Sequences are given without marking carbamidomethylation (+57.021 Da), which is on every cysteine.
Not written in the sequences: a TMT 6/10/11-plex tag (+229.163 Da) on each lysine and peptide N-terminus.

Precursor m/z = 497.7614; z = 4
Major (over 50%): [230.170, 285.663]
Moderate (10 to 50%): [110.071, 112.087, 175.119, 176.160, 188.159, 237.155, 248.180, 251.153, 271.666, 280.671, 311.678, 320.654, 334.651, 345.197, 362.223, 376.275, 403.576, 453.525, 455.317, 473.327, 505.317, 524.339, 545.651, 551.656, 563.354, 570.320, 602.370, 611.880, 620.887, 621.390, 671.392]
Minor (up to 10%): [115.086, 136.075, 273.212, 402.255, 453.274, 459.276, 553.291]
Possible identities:
#1 DRS[Phospho]PPKS[Phospho]PEK, secure
Chemical formula: C72[13C]12H143N18[15N]3O29P2
Monoisotopic mass: 1987.0149 Da
Intensity explained: 51%
Backbone bonds with an ion: 6 of 9
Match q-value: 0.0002
Protein match: Serine/arginine repetitive matrix protein 2 (SRRM2, Q9UQ35)
Location: 402-411
Measured neutral mass: 1987.016 Da
Interpreted peaks: 376.275 y1 | 505.317 y2 | 602.370 y3 | 345.197 b1 | 251.153 b2++ | 334.651 b3++ | 671.392 y4-H3PO4 | 563.354 y6-H3PO4++ | 611.880 y7-H3PO4++ | 570.320 b3-H3PO4 | 285.663 b3-H3PO4++ | 112.087 immonium R-NH3 | 230.170 tag ion

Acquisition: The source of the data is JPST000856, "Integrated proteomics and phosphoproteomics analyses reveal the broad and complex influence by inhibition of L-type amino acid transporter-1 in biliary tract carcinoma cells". Biological source: Homo sapiens. Peptides were generated by digestion with trypsin. The peptides were measured on Q Exactive.